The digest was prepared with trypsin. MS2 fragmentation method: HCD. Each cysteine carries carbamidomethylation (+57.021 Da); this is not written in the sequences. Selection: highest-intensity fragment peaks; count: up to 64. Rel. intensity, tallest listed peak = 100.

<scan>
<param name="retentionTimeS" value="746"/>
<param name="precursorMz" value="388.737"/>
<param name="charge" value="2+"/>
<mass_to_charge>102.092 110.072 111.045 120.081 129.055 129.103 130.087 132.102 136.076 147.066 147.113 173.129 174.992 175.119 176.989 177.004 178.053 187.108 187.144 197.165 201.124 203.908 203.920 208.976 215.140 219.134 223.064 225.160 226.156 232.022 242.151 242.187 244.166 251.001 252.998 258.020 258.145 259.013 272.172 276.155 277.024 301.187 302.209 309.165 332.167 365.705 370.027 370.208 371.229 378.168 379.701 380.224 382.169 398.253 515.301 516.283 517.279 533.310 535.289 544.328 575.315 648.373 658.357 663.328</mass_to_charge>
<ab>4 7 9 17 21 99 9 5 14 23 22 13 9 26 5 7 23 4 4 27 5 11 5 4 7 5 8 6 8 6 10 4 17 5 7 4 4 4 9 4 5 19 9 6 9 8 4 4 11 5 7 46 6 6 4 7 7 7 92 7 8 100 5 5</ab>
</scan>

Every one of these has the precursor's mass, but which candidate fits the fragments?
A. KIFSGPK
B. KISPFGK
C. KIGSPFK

Answer: A
b and y ion matches: 7 for A, 4 for B and 5 for C.

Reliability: near certain
Peak annotations:
y(1) 147.113
y(2) 244.166
y(3) 301.187
y(5) 535.289
y(6) 648.373
b(2) 242.187
b(5) 533.310
y(1)-H2O 129.103
y(1)-NH3 130.087
y(2)-H2O 226.156
y(4)-H2O 370.208
y(5)-H2O 517.279
b(2)-NH3 225.160
b(5)-H2O 515.301
b(5)-NH3 516.283
prec-NH3 2+ 380.224
imm. F 120.081